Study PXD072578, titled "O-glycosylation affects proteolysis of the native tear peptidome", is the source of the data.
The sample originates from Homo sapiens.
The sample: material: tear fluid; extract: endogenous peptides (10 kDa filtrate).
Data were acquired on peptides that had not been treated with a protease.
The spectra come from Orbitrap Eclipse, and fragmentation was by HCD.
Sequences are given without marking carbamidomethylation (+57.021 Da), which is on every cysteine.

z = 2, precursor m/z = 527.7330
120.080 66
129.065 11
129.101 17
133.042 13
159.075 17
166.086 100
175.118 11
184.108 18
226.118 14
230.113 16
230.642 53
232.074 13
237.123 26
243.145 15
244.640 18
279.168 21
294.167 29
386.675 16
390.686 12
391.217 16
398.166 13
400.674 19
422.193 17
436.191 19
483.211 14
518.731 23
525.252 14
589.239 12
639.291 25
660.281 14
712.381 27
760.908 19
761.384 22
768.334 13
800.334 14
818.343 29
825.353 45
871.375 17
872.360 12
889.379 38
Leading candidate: AGTGENKCAF (prob. 99%)
Mods: only the fixed ones | Monoisotopic mass: 1053.4549 Da | Precursor mass error: -3.3 ppm | Intensity explained: 63% | Source protein: Lactotransferrin (LTF, P02788) | Measured neutral mass: 1053.451 Da | Stretches of unproven order: A1-G2, K7-C8
Assignments: 120.080 = Imm-F; 129.065 = b2; 133.042 = Imm-C(cam); 159.075 = internal GT; 166.086 = y1; 230.113 = b3; 232.074 = internal CA; 237.123 = y2; 243.145 = internal NK; 398.166 = b5-H2O; 400.674 = b8-H2O²⁺; 436.191 = b9-H2O²⁺; 483.211 = y9-H2O²⁺; 518.731 = parent-H2O²⁺; 525.252 = y4; 639.291 = y5; 768.334 = y6; 800.334 = b8-H2O; 818.343 = b8; 825.353 = y7; 871.375 = b9-H2O; 872.360 = b9-NH3; 889.379 = b9